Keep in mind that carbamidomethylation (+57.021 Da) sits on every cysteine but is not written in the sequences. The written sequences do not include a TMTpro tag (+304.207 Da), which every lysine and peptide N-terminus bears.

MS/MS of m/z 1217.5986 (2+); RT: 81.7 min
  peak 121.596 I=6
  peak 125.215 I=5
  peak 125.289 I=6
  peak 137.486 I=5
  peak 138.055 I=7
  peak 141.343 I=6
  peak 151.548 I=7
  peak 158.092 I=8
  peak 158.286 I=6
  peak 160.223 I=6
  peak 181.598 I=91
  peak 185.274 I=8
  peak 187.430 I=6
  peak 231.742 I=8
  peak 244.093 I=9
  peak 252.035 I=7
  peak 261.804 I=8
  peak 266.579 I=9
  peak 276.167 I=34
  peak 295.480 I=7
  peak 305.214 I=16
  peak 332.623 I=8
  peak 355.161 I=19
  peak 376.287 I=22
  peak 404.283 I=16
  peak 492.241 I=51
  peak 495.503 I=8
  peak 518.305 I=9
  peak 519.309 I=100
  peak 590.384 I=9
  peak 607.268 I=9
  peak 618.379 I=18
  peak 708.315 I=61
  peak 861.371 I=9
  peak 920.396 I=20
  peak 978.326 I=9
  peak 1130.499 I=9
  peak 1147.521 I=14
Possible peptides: {"VDVPAADLSDQVPDTDSETR": 0.90}
Chemical formula: C95[13C]7H165N25[15N]2O41
Theoretical neutral mass: 2433.1832 Da
Mass error: -0.2 ppm
Intensity explained: 63%
Protein: Complement C3 (C3, P01027)
Protein's organism: Mus musculus
Observed mass: 2433.183 Da
Fragment assignments: 519.309: b2, 708.315: y6, 492.241: y4, 276.167: y2, 376.287: a1, 920.396: y8, 355.161: internal PAAD, 618.379: b3, 305.214: whole tag, 404.283: b1, 1147.521: y10, 590.384: a3, 607.268: y5, 1130.499: y10-NH3, 244.093: internal DQ, 158.092: y1-NH3

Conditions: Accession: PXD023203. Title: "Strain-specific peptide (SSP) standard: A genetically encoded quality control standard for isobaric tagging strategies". The sample comes from Mus musculus. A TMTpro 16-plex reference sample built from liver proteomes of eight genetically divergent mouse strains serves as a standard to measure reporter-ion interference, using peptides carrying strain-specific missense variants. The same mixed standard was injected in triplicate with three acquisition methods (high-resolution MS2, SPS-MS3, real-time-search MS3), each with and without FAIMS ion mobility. Sample conditions: material: liver; mixed channels: liver from 8 mouse strains (129S1/SvImJ, A/J, C57BL/6J, CAST/EiJ, NOD/ShiLtJ, NZO/HlLtJ, PWK/PhJ, WSB/EiJ). Proteins were digested with trypsin. These are HCD spectra acquired on Orbitrap Eclipse.